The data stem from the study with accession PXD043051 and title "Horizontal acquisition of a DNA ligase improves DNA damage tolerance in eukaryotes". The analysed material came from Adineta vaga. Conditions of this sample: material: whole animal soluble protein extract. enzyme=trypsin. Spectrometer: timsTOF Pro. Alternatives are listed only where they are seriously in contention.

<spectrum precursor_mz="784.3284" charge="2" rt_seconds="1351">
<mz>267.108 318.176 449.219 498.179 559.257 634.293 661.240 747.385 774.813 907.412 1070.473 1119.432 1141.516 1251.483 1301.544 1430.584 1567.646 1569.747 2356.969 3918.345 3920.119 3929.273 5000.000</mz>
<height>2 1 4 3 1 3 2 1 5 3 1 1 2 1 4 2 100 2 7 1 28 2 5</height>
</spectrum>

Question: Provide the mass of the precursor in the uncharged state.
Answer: 1566.642 Da, found by subtracting 1.00728 from the m/z and multiplying the difference by 2.

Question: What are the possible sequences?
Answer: HEC[Carbamidomethyl]AYC[Carbamidomethyl]LGQMGNK (confidence 99%)

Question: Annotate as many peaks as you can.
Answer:
y(3) 318.176
y(4) 449.219
y(6) 634.293
y(7) 747.385
y(8) 907.412
y(9) 1070.473
y(10) 1141.516
y(11) 1301.544
y(12) 1430.584
b(2) 267.108
b(4) 498.179
b(5) 661.240
b(9) 1119.432
prec 1567.646

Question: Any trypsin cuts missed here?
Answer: None.

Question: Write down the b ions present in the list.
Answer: b2, b4, b5 and b9.